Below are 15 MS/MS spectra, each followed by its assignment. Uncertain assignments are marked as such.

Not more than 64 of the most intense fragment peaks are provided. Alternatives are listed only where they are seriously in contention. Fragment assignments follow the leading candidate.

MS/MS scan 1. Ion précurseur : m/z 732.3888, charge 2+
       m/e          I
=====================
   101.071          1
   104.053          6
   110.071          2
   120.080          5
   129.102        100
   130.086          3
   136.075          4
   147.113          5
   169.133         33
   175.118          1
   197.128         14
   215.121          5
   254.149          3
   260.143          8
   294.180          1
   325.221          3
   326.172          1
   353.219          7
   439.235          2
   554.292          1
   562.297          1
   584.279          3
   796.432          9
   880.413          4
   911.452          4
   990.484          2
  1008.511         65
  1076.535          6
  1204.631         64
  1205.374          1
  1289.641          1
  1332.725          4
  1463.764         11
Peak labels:
147.113 → y1+
294.180 → y2+
562.297 → y5+
911.452 → y8+
1008.511 → y9+
554.292 → y10++
1204.631 → y11+
1332.725 → y12+
260.143 → b2+
129.102 → y1-H2O+
130.086 → y1-NH3+
439.235 → b4-NH3+
1463.764 → prec+
169.133 → PV-CO internal
197.128 → PV internal
254.149 → VPG internal
325.221 → KPV internal
104.053 → immonium M
120.080 → immonium F
ID: MKPVPDLVPGNFK plus a sodium ion in place of a proton (+21.982 Da), site not determined
How sure: 90%

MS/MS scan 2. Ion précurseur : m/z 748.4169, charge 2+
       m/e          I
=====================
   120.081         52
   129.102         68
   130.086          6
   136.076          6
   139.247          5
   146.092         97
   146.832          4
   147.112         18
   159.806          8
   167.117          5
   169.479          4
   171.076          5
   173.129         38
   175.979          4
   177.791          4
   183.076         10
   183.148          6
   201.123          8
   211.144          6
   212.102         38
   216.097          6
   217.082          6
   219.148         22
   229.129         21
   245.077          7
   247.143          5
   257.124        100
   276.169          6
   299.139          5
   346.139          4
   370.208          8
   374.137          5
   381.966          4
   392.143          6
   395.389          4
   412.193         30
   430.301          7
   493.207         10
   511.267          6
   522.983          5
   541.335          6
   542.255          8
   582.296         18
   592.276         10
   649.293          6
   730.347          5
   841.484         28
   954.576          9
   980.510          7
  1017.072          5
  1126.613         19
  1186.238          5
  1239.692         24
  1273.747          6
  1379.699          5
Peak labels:
147.112 → y1+
430.301 → y4+
841.484 → y7+
954.576 → y8+
1126.613 → y10+
1239.692 → y11+
257.124 → b2+
370.208 → b3+
542.255 → b5+
129.102 → y1-H2O+
130.086 → y1-NH3+
541.335 → y5-NH3+
229.129 → a2+
412.193 → PWQ internal
511.267 → PWQV internal
ID: (+57.02)-AQLGDLPWQVAIK
How sure: 70%
Runners-up: none of these, probability 30%

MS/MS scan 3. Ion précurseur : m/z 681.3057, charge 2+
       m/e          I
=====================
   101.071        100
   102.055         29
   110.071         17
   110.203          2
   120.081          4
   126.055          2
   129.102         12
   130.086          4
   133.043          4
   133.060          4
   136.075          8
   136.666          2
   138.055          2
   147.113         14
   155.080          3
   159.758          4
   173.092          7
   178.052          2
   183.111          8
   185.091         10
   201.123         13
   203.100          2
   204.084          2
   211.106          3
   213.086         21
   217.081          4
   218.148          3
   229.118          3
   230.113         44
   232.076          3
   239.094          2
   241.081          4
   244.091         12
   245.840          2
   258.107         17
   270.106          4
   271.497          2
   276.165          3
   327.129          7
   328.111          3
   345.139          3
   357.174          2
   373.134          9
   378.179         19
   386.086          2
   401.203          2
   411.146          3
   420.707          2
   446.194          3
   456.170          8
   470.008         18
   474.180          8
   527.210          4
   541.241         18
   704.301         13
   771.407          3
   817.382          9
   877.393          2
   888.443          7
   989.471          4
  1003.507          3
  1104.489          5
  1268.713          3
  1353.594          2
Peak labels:
147.113 → y1+
218.148 → y2+
378.179 → y3+
541.241 → y4+
704.301 → y5+
817.382 → y6+
989.471 → y8+
1104.489 → y9+
258.107 → b2+
373.134 → b3+
474.180 → b4+
129.102 → y1-H2O+
130.086 → y1-NH3+
201.123 → y2-NH3+
456.170 → b4-H2O+
527.210 → b5-H2O+
101.071 → a1+
230.113 → a2+
345.139 → a3+
155.080 → TA-H2O internal
173.092 → TA internal
217.081 → DT internal
232.076 → C(+57.02)A internal
401.203 → DTAL internal
102.055 → immonium E
133.043 → immonium C(cam)
136.075 → immonium Y
ID: (+57.02)-AEDTALYYC(+57.02)AK
How sure: 55%
Runners-up: AE(+57.02)DTALYYC(+57.02)AK, probability 20%; none of these, probability 25%
The doubt is over which residue is modified.

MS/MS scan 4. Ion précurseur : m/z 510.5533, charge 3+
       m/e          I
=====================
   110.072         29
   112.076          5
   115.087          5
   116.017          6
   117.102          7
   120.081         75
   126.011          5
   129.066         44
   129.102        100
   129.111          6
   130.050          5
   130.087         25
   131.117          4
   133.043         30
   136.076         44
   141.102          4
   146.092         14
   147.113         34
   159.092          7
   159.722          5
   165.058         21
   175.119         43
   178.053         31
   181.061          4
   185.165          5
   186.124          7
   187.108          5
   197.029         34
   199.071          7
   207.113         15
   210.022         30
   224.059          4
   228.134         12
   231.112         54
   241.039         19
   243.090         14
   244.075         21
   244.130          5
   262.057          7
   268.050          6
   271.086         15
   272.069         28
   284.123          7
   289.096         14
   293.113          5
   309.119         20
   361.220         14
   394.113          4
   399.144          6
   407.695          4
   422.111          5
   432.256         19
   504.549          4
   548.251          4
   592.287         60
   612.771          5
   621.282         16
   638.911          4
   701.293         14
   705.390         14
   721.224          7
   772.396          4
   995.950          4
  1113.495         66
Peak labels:
175.119 → y1+
361.220 → y3+
432.256 → y4+
592.287 → y5+
1113.495 → y10+
621.282 → y11++
701.293 → y12++
289.096 → b2+
548.251 → y10-H2O++
612.771 → y11-NH3++
271.086 → b2-H2O+
272.069 → b2-NH3+
399.144 → b3-H2O+
721.224 → b6-NH3+
504.549 → prec-H2O+++
133.043 → immonium C(cam)
ID: QC(+57.02)QPSDTVC(+57.02)ASVR, carrying a sodium ion in place of a proton (+21.982 Da) at an undetermined site
How sure: 90%

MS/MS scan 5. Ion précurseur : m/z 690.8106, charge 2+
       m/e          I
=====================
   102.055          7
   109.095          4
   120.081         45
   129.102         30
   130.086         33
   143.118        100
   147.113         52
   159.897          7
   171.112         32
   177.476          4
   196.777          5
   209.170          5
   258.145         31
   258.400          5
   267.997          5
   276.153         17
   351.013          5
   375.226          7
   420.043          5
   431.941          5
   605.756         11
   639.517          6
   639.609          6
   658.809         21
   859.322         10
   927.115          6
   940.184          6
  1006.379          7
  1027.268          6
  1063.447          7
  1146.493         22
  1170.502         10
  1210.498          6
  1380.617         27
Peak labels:
147.113 → y1+
276.153 → y2+
375.226 → y3+
1210.498 → y10+
605.756 → y10++
171.112 → b2+
859.322 → b8+
1006.379 → b9+
129.102 → y1-H2O+
130.086 → y1-NH3+
258.145 → y2-H2O+
1170.502 → b11-CH4SO+
143.118 → a2+
658.809 → prec-CH4SO++
102.055 → immonium E
120.081 → immonium F
ID: AVM(+15.99)DDFAAFVEK with a sodium ion in place of a proton (+21.982 Da) (unlocalised)
How sure: 40%
Runners-up: none of these, probability 60%

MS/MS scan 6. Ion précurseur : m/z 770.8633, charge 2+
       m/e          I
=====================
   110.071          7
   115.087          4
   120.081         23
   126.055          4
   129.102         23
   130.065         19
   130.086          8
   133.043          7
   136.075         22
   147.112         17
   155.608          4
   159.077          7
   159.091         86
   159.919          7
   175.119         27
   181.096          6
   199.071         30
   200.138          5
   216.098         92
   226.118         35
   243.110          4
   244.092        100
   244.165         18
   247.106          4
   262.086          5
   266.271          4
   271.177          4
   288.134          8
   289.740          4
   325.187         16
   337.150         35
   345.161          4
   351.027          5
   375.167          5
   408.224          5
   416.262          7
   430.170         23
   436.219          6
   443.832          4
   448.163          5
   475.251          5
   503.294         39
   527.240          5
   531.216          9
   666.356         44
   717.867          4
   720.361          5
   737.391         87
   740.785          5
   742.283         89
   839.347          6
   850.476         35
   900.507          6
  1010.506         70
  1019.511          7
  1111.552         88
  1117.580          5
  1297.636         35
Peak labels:
175.119 → y1+
416.262 → y3+
503.294 → y4+
666.356 → y5+
737.391 → y6+
850.476 → y7+
1010.506 → y8+
1111.552 → y9+
1297.636 → y10+
244.092 → b2+
430.170 → b3+
531.216 → b4+
271.177 → y2-NH3+
720.361 → y6-NH3+
216.098 → a2+
262.086 → TC(+57.02) internal
288.134 → WT internal
375.167 → TC(+57.02)I internal
448.163 → WTC(+57.02) internal
133.043 → immonium C(cam)
136.075 → immonium Y
159.091 → immonium W
ID: (+57.02)-GEWTC(+57.02)IAYSQLR
How sure: 60%
Runners-up: GE(+57.02)WTC(+57.02)IAYSQLR, probability 10%; none of these, probability 30%
The doubt is over which residue is modified.

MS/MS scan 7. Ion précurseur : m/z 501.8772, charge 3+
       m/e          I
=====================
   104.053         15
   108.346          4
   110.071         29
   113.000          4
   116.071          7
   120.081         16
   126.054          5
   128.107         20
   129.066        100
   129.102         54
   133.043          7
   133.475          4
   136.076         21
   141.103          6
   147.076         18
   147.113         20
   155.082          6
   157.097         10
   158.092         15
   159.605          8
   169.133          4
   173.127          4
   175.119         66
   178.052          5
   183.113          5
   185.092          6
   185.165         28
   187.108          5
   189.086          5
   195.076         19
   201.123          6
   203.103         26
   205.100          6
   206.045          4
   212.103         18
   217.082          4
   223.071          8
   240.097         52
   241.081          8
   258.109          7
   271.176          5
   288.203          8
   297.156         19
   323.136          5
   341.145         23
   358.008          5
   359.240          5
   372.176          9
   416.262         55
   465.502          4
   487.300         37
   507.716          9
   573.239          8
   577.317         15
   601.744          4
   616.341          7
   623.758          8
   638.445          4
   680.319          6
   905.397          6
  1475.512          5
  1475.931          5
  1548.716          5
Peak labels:
175.119 → y1+
288.203 → y2+
359.240 → y3+
416.262 → y4+
487.300 → y5+
616.341 → y6+
507.716 → y9++
573.239 → y10++
623.758 → y11++
258.109 → b2+
158.092 → y1-NH3+
271.176 → y2-NH3+
240.097 → b2-H2O+
241.081 → b2-NH3+
341.145 → b3-H2O+
104.053 → immonium M
133.043 → immonium C(cam)
ID: EQTMSEC(+57.02)EAGALR with a sodium ion in place of a proton (+21.982 Da) (unlocalised)
How sure: 90%

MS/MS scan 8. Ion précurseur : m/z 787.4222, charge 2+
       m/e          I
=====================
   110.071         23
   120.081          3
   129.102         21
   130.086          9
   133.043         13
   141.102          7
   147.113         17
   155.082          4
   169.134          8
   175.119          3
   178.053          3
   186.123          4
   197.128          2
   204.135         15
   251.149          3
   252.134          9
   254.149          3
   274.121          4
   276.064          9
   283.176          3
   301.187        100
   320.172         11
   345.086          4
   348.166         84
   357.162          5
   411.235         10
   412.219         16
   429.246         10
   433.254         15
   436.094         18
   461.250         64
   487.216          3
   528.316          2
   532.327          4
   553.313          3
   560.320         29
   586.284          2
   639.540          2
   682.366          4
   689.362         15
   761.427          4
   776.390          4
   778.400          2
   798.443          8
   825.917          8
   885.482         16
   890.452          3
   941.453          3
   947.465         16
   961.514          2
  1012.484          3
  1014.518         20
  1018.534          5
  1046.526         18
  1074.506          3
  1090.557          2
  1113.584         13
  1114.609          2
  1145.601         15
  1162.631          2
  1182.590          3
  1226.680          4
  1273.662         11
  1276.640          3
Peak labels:
147.113 → y1+
204.135 → y2+
429.246 → y4+
528.316 → y5+
553.313 → y10++
1162.631 → y11+
412.219 → b4+
1046.526 → b10+
1145.601 → b11+
129.102 → y1-H2O+
130.086 → y1-NH3+
186.123 → y2-H2O+
411.235 → y4-H2O+
252.134 → b2-H2O+
1018.534 → a10+
110.071 → immonium H
ID: (+27.99)-LQAAGLPHTEVPQGK
How sure: 25%
Runners-up: (+27.99)-LQAAGLPHTEVQPGK, probability 15%; none of these, probability 60%
Two adjacent residues could be the other way round.

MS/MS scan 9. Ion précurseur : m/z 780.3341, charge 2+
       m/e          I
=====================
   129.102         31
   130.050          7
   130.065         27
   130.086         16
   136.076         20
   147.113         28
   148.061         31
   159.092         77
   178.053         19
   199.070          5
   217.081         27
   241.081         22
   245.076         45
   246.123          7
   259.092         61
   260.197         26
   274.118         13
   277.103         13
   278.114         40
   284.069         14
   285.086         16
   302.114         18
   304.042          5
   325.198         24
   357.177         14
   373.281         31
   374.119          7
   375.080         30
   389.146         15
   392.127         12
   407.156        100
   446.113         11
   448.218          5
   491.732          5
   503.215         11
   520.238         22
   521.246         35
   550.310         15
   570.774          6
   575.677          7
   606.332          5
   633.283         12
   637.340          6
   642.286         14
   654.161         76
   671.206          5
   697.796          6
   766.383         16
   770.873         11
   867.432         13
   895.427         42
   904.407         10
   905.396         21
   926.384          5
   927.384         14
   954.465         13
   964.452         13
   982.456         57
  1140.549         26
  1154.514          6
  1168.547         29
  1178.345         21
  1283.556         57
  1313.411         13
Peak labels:
148.061 → y1+
277.103 → y2+
392.127 → y3+
325.198 → b3+
550.310 → b5+
637.340 → b6+
766.383 → b7+
895.427 → b8+
448.218 → b8++
982.456 → b9+
491.732 → b9++
1168.547 → b10+
1283.556 → b11+
642.286 → b11++
130.050 → y1-H2O+
259.092 → y2-H2O+
374.119 → y3-H2O+
964.452 → b9-H2O+
633.283 → b11-H2O++
697.796 → b12-H2O++
867.432 → a8+
954.465 → a9+
1140.549 → a10+
389.146 → SWD internal
159.092 → immonium W
ID: APRPQSEESWDEE
How sure: 99%
Mods: none | Bond coverage: 9 of 12 | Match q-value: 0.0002

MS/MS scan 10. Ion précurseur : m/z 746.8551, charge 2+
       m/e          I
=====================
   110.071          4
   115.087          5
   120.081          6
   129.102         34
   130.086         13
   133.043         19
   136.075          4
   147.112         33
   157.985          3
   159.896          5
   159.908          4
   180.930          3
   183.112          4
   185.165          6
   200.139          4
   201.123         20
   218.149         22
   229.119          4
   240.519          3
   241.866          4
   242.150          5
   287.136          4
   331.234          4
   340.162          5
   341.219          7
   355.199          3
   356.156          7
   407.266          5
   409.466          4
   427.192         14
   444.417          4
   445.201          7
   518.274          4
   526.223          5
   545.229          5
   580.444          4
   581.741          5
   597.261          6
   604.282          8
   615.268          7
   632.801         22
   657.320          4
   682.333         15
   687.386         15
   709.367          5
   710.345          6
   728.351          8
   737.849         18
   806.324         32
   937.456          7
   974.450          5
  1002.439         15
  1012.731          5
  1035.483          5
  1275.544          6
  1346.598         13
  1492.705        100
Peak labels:
147.112 → y1+
218.149 → y2+
331.234 → y3+
687.386 → y6+
604.282 → y11++
632.801 → y12++
682.333 → y13++
229.119 → b2+
806.324 → b8+
1002.439 → b10+
1275.544 → b12+
1346.598 → b13+
129.102 → y1-H2O+
130.086 → y1-NH3+
200.139 → y2-H2O+
201.123 → a2+
974.450 → a10+
737.849 → prec-H2O++
1492.705 → prec+
287.136 → TNA internal
355.199 → VGPT internal
133.043 → immonium C(cam)
ID: EVGPTNADPVC(+57.02)LAK with a sodium ion in place of a proton (+21.982 Da) (unlocalised)
How sure: 90%

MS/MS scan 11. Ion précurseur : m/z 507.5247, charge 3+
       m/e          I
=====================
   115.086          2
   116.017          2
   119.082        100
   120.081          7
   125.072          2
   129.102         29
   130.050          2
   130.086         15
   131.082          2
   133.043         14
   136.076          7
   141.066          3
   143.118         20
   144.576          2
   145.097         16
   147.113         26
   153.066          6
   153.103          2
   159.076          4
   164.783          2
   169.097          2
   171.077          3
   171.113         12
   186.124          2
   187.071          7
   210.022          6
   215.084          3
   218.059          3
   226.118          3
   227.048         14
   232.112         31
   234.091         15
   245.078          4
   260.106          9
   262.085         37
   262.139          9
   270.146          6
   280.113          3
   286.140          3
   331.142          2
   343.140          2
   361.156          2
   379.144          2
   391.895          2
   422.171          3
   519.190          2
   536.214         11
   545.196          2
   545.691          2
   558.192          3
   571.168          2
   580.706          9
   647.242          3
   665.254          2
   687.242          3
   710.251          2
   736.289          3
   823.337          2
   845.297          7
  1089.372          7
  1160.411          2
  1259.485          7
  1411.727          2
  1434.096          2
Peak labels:
147.113 → y1+
262.139 → y2+
422.171 → y3+
536.214 → y4+
665.254 → y5+
736.289 → y6+
823.337 → y7+
1089.372 → y9+
545.196 → y9++
1160.411 → y10+
580.706 → y10++
1259.485 → y11+
710.251 → y12++
262.085 → b2+
361.156 → b3+
129.102 → y1-H2O+
130.086 → y1-NH3+
519.190 → y4-NH3+
647.242 → y5-H2O+
343.140 → b3-H2O+
234.091 → a2+
331.142 → C(+57.02)VA internal
133.043 → immonium C(cam)
ID: TC(+57.02)VADESAENC(+57.02)DK + a sodium ion in place of a proton (+21.982 Da) (site open)
How sure: 90%

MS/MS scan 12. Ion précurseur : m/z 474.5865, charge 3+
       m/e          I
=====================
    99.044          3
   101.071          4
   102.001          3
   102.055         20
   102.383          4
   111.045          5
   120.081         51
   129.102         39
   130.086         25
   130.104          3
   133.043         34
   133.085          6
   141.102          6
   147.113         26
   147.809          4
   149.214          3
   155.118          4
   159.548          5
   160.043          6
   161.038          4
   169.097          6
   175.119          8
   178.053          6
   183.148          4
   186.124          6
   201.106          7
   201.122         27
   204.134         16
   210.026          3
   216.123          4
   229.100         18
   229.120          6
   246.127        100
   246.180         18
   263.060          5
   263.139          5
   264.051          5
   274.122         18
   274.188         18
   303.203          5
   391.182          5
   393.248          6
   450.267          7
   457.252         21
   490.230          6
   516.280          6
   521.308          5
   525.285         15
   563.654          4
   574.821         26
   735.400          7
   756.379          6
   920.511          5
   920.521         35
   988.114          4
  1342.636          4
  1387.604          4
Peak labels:
147.113 → y1+
246.180 → y2+
393.248 → y3+
735.400 → y7+
920.521 → y8+
525.285 → y9++
574.821 → y10++
274.122 → b2+
129.102 → y1-H2O+
130.086 → y1-NH3+
516.280 → y9-H2O++
133.043 → a1+
246.127 → a2+
201.122 → VE-CO internal
229.120 → VE internal
102.055 → immonium E
120.081 → immonium F
130.104 → y1-H2O+ 13C
ID: C(+57.02)LVEK(+57.02)GDVAFVK
How sure: 30%
Runners-up: C(+57.02)LVEKGD(+57.02)VAFVK, probability 10%; none of these, probability 60%
The doubt is over which residue is modified.

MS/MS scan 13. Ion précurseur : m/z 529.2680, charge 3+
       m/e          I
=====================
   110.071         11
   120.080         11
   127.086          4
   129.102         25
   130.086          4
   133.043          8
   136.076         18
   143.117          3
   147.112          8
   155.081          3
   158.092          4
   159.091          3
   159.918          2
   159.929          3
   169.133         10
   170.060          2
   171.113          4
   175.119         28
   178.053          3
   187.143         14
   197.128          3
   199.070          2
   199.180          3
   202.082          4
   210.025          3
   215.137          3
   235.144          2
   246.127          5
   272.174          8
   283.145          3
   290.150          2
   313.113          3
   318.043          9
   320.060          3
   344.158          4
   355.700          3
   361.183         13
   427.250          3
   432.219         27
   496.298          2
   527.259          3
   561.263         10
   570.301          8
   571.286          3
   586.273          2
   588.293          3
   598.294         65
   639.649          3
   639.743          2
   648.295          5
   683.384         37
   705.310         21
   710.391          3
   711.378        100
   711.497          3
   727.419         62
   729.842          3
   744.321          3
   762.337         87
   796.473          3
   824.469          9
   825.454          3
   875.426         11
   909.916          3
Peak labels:
175.119 → y1+
361.183 → y3+
432.219 → y4+
561.263 → y5+
648.295 → y6+
705.310 → y7+
762.337 → y8+
875.426 → y9+
527.259 → b4+
598.294 → b5+
711.378 → b6+
824.469 → b7+
158.092 → y1-NH3+
344.158 → y3-NH3+
744.321 → y8-H2O+
570.301 → a5+
683.384 → a6+
796.473 → a7+
143.117 → LG-CO internal
171.113 → LG internal
202.082 → GGS internal
ID: (+57.02)-RPESALLGGSEAGER
How sure: 50%
Runners-up: RPE(+57.02)SALLGGSEAGER, probability 20%; none of these, probability 30%
The doubt is over which residue is modified.

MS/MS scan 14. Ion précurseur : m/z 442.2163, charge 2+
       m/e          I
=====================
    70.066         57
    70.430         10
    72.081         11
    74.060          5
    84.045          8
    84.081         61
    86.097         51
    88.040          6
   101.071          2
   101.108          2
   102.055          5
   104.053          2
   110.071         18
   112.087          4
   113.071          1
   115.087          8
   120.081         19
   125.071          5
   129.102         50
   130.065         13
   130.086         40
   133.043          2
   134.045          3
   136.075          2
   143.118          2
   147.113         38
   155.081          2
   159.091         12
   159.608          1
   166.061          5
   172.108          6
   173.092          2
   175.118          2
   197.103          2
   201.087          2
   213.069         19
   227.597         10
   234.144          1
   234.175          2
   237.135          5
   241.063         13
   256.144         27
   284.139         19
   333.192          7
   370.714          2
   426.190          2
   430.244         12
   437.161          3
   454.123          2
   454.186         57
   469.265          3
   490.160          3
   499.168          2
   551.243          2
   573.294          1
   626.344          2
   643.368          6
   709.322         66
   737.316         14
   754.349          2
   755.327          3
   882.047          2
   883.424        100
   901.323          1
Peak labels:
147.113 → y1+
333.192 → y2+
430.244 → y3+
643.368 → y5+
370.714 → y6++
241.063 → b2+
454.186 → b4+
227.597 → b4++
551.243 → b5+
737.316 → b6+
129.102 → y1-H2O+
130.086 → y1-NH3+
626.344 → y5-NH3+
437.161 → b4-NH3+
213.069 → a2+
426.190 → a4+
709.322 → a6+
883.424 → prec+
70.066 → immonium P
84.081 → immonium K-NH3
101.108 → immonium K
112.087 → immonium R-NH3
159.091 → immonium W
ID: C(+39.99)PGRPWK
How sure: 90%
Mods: cyclised carbamidomethylation on C1 | Bond coverage: 5 of 6 | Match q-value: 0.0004

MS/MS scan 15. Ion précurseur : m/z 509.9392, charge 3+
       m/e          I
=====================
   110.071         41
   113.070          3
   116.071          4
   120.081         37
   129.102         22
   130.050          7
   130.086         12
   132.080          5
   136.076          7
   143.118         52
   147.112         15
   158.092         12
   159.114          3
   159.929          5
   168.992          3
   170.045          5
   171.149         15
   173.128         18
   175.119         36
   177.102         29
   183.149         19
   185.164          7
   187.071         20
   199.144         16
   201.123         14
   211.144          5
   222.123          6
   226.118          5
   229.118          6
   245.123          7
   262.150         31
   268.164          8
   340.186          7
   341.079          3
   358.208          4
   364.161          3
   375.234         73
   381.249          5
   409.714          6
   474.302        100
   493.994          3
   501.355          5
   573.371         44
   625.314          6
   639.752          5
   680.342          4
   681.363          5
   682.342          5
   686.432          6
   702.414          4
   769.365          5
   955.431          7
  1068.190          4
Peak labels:
175.119 → y1+
262.150 → y2+
375.234 → y3+
474.302 → y4+
573.371 → y5+
702.414 → y6+
268.164 → b2+
381.249 → b3+
625.314 → b5+
682.342 → b6+
769.365 → b7+
955.431 → b9+
158.092 → y1-NH3+
245.123 → y2-NH3+
358.208 → y3-NH3+
143.118 → a1+
171.149 → VV-CO internal
173.128 → LS-CO internal
183.149 → PI-CO internal
187.071 → GE internal
199.144 → VV internal
201.123 → LS internal
211.144 → PI internal
229.118 → EV internal
340.186 → PIE internal
ID: (+57.02)-IPIEDGSGEVVLSR
How sure: 70%
Runners-up: none of these, probability 30%

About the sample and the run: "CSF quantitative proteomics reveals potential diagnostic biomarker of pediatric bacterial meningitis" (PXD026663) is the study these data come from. Biological source: Homo sapiens. The protease used was trypsin. Tandem mass spectra were obtained on Q Exactive. Fragments with a clear isotope pattern were recalculated as singly charged ions.